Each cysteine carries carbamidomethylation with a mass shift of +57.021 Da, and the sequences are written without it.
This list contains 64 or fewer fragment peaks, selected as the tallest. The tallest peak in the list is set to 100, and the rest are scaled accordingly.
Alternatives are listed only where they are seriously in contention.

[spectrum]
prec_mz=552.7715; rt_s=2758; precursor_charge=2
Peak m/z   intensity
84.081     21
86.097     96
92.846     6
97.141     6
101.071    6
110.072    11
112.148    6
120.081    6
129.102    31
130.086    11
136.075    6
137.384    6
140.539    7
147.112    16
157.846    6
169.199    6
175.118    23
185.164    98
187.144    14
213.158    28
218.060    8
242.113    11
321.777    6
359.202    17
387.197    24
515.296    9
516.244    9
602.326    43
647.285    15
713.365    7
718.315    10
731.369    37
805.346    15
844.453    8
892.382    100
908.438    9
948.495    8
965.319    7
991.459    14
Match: IVSSAMEPDR
Match confidence: 0.99
Competing matches: none
Modifications: none | Elemental formula: C45H77N13O17S | Precursor mass error: +0.3 ppm | Bonds covered: 8 of 9 | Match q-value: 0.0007 | Measured neutral mass: 1103.528 Da | Stretches of unproven order: P8-D9
Annotation:
86.097 → L/I immonium
175.118 → y1
185.164 → a2
213.158 → b2
387.197 → y3
516.244 → y4
647.285 → y5
718.315 → y6
805.346 → y7
892.382 → y8
991.459 → y9

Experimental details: Species: Homo sapiens. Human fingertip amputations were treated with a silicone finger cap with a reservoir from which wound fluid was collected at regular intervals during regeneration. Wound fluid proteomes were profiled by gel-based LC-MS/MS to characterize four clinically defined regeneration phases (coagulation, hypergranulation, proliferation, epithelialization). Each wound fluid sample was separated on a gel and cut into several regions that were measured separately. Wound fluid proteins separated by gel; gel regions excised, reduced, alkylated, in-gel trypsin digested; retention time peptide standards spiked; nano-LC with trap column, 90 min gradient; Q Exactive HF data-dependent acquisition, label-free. Recorded for this sample: material: wound fluid; clinical group: fingertip amputation wound; treatment: silicone finger cap. Proteolysis was carried out with trypsin. Measured on Q Exactive HF.